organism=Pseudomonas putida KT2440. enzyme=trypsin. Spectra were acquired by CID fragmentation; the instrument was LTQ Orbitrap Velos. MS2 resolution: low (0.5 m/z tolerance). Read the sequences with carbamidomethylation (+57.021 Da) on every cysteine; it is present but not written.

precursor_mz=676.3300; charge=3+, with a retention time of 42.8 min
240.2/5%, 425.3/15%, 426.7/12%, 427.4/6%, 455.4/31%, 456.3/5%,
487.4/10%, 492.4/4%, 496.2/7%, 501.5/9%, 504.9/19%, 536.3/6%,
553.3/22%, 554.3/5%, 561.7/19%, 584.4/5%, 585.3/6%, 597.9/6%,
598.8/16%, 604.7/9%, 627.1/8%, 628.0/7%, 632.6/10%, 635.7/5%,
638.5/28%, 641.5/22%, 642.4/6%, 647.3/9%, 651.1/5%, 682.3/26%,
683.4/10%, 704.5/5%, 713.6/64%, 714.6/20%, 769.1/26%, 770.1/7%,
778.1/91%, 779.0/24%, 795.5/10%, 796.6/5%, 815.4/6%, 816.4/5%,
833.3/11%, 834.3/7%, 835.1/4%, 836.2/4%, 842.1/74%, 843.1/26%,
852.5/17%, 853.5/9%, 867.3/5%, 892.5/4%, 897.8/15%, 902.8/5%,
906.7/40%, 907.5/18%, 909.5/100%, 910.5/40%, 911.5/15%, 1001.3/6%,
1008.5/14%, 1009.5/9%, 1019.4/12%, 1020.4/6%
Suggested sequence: NTEKEGSSWVGGIEKYSR
Match confidence: 99%
Theoretical neutral mass: 2025.9756 Da; Error: -3.7 ppm; Explained intensity: 70%; Bonds covered: 14 of 17; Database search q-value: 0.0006; Species: Pseudomonas putida
Fragment assignments:
  425.3 y3
  426.7 y7++
  455.4 y8++
  504.9 y9++
  536.3 y4-NH3
  553.3 y4
  554.3 y4 M+1
  561.7 y15+++
  597.9 y10++
  604.7 y16+++
  638.5 y17+++
  641.5 y11++
  682.3 y5
  683.4 y5 M+1
  713.6 y13++
  778.1 y14++
  795.5 y6
  796.6 y6 M+1
  815.4 b8-H2O
  833.3 b8
  834.3 b8 M+1
  842.1 y15++
  852.5 y7
  853.5 y7 M+1
  906.7 y16++
  909.5 y8
  910.5 y8 M+1
  1008.5 y9
  1009.5 y9 M+1
  1019.4 b9
  1020.4 b9 M+1